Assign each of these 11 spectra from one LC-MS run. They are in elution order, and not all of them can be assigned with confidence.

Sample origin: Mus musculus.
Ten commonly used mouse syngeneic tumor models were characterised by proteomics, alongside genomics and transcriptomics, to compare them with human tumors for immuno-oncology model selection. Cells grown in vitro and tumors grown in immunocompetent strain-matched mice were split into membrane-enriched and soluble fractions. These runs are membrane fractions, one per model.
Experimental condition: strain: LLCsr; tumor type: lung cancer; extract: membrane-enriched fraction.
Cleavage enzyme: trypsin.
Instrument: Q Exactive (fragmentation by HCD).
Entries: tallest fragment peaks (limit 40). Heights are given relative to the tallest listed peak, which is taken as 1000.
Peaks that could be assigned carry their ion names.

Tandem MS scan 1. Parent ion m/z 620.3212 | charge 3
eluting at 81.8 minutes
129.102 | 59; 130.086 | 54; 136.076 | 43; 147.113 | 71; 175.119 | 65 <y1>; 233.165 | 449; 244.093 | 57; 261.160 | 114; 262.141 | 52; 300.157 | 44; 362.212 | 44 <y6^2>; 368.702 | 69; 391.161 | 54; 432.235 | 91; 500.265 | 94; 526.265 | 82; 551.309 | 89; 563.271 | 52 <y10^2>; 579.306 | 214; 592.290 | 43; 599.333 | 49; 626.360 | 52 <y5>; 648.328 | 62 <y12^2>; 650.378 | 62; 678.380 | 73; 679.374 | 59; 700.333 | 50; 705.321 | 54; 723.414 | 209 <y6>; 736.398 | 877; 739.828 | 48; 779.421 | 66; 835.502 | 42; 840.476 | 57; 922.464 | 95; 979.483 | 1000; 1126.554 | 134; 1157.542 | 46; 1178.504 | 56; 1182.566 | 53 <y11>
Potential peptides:
* VSMFVLGTGDEPPPEKR (fairly confident)
Mods: none

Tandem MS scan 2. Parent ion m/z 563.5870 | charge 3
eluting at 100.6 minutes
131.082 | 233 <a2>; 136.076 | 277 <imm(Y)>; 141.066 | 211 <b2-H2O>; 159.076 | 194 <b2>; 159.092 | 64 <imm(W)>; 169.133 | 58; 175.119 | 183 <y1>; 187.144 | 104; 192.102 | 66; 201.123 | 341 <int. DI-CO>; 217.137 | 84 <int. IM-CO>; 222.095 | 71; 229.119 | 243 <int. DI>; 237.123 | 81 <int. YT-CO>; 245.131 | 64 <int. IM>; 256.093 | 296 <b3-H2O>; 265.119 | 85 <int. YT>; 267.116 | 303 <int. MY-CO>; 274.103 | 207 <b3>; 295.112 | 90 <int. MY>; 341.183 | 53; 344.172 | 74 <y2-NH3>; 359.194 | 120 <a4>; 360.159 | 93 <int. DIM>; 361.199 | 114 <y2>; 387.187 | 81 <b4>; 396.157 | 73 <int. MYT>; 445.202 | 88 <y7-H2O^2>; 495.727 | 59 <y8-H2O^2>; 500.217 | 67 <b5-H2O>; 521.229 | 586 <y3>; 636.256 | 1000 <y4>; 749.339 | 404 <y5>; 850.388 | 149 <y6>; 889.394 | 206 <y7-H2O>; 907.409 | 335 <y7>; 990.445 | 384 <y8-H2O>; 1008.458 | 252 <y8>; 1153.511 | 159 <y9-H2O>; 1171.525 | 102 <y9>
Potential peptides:
* GTDIMYTGTLDC[+57.0215]WR (confident)
Mods: carbamidomethylation on C12

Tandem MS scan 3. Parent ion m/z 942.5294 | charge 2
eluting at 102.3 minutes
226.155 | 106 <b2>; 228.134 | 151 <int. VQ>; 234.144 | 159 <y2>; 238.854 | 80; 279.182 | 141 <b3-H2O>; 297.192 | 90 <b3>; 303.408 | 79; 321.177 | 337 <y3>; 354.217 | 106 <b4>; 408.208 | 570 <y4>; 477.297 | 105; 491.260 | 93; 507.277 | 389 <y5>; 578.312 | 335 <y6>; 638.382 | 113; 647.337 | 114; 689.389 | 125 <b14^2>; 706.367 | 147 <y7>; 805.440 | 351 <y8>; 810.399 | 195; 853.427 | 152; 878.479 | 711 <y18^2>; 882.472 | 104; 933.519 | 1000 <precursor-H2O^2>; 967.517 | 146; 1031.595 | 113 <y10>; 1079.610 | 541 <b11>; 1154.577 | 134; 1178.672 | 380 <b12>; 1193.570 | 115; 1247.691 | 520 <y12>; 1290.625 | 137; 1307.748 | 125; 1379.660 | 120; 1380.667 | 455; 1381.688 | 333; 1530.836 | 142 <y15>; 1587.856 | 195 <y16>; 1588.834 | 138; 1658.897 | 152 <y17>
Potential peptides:
* KPAGPSVSELIVQAVSSSK (confident)
Mods: none

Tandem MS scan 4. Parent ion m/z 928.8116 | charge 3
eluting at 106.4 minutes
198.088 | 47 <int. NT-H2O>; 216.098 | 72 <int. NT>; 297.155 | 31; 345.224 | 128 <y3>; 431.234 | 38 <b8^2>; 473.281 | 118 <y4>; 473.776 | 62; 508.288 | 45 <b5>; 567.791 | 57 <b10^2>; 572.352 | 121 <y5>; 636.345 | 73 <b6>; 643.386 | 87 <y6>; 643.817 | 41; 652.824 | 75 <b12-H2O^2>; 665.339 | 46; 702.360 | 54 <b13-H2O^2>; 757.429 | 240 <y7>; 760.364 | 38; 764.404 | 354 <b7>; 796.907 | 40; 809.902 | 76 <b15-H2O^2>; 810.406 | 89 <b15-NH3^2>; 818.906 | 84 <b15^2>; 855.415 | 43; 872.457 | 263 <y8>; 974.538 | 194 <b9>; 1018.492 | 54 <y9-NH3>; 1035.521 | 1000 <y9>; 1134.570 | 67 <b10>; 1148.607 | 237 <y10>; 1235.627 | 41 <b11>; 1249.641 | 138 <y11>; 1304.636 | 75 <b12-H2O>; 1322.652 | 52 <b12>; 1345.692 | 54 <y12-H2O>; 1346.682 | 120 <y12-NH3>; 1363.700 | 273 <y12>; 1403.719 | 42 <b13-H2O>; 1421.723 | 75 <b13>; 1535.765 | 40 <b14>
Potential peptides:
* VTGLHQQPLC[+57.0215]TSVNTIYDNAVQGLR (confident)
Mods: carbamidomethylation on C10

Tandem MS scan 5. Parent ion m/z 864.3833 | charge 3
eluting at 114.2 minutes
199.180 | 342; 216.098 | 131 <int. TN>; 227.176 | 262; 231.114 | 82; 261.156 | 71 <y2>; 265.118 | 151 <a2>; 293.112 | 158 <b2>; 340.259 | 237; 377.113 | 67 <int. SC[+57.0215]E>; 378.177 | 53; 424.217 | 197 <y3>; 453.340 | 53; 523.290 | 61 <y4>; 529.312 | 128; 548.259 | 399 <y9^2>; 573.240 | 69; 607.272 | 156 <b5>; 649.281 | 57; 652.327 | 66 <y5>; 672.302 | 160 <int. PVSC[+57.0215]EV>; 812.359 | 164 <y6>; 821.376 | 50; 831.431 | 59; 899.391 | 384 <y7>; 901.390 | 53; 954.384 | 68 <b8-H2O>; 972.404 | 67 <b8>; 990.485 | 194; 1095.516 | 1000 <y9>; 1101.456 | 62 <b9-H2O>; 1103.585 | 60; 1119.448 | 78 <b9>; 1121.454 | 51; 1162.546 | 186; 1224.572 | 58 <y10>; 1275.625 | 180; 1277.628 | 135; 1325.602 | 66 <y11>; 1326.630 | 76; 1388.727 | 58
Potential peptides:
* YETNVDYSFFTEPVSC[+57.0215]EVYNK (confident)
Mods: carbamidomethylation on C16

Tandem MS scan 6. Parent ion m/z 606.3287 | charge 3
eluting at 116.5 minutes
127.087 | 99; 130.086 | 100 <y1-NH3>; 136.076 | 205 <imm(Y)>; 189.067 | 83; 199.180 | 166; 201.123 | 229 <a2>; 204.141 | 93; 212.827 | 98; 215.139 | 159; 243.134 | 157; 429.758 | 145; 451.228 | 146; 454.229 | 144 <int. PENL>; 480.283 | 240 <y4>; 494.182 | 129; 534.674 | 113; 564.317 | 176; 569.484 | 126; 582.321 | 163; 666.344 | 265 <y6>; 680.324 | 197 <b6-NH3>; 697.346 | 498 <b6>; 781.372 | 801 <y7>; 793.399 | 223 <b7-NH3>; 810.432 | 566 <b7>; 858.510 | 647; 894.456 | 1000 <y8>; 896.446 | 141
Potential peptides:
* DLKPENLILDADGYLK (fairly confident)
Mods: none

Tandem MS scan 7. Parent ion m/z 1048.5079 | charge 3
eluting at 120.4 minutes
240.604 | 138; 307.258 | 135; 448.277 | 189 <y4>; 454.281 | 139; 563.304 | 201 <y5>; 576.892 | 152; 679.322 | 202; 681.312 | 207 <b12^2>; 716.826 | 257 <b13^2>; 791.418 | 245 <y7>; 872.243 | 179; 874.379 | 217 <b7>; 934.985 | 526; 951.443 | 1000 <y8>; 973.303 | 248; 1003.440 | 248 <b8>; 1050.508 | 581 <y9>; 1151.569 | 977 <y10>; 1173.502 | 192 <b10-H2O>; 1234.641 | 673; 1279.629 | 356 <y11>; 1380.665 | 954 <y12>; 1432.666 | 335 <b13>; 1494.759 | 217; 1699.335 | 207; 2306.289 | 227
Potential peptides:
* GQFHEFQESTIGAAFLTQTVC[+57.0215]LDDTTVK (fairly confident)
Mods: carbamidomethylation on C21

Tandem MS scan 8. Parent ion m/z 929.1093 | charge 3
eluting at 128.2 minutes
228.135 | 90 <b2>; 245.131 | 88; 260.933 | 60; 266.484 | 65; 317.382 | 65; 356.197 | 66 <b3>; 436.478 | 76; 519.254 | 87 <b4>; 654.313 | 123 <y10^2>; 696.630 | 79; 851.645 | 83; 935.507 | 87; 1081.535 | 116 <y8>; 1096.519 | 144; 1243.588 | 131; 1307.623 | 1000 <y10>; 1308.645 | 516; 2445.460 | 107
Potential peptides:
* VQQYPFTEDQEIPETDWEVYLR (tentative)

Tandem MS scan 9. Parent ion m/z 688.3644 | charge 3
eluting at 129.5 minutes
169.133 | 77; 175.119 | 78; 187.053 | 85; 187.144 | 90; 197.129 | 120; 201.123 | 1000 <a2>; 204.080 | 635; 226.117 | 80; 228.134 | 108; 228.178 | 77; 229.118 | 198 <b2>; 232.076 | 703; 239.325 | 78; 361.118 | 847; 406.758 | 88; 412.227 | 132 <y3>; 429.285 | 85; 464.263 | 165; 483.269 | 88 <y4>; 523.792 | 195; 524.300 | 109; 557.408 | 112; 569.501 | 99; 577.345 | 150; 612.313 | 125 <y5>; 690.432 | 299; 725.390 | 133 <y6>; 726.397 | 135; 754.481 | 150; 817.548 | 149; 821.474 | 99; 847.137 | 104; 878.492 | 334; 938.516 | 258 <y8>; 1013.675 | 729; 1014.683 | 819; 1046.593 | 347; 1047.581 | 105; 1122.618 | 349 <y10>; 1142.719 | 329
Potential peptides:
* DLEENLNIAINVIEAHQK (fairly confident)
Mods: none
Likely interfering peptide: VDDPAGMLLAAFR (2+), giving 175.119 [y1]; 464.263 [y4]; 577.345 [y5]; 690.432 [y6]; 821.474 [y7]; 878.492 [y8]

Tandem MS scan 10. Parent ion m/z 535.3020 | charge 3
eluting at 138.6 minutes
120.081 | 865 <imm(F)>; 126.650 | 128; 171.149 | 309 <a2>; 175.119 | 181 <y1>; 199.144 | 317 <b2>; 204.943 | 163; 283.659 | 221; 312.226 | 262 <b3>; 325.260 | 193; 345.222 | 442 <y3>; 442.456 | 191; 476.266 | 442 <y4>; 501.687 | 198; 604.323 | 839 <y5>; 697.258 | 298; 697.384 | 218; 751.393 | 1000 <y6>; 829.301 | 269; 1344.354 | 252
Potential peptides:
* VVLLEDLAFQMGLR (confident)
Mods: none

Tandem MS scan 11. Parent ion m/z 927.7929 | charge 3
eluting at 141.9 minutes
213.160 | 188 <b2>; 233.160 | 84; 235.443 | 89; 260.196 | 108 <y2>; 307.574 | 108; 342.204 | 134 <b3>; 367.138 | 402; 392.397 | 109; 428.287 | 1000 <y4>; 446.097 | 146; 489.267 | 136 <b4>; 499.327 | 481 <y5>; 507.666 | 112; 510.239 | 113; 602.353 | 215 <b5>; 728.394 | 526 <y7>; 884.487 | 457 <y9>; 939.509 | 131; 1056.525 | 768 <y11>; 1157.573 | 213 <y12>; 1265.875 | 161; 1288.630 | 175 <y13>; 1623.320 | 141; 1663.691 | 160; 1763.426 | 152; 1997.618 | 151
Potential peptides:
* IVEFLQSFDEITAMTGDGVNDAPALK (fairly confident)
Mods: none